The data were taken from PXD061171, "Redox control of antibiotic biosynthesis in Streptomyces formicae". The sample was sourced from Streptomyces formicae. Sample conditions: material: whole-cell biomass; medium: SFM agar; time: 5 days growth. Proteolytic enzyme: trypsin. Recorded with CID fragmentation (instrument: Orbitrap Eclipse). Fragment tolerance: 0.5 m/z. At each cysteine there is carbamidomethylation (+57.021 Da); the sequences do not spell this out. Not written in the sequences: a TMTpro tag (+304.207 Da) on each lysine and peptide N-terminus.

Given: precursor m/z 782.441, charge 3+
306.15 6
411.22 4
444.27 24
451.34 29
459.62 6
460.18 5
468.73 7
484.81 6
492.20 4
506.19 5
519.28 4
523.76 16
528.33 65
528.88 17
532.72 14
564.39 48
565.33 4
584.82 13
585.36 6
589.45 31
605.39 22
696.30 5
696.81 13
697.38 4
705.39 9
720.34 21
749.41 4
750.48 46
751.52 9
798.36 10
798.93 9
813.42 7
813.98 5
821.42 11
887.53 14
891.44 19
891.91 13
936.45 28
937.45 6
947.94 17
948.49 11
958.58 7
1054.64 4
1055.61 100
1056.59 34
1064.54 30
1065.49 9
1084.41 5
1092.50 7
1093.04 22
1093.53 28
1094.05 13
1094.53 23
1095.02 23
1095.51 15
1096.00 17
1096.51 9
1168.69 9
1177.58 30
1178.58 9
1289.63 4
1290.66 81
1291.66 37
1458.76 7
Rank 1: SNVDTDQIIPAHWLK (confidence 99%)
Modified residues: only the fixed ones
Calculated monoisotopic mass: 2344.3036 Da
Matched intensity: 74%
Bond coverage: 13 of 14
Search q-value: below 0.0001
Neutral mass: 2344.301 Da
Residues the ladder does not order: S1-N2
Peak assignments: 411.22 is b5++, 444.27 is y4++, 451.34 is y1+, 468.73 is b6++, 506.19 is b2+, 523.76 is b7-H2O++, 528.33 is y6++, 532.72 is b7++, 564.39 is y2+, 565.33 is y2+ isotope, 584.82 is y7++, 589.45 is b8++, 605.39 is b3+, 705.39 is y9++, 720.34 is b4+, 750.48 is y3+, 751.52 is y3+ isotope, 798.36 is b12++, 813.42 is y11++, 821.42 is b5+, 887.53 is y4+, 891.44 is b13++, 936.45 is b6+, 937.45 is b6+ isotope, 947.94 is b14++, 958.58 is y5+, 1055.61 is y6+, 1056.59 is y6+ isotope, 1064.54 is b7+, 1065.49 is b7+ isotope, 1168.69 is y7+, 1177.58 is b8+, 1178.58 is b8+ isotope, 1290.66 is b9+, 1291.66 is b9+ isotope, 1458.76 is b11+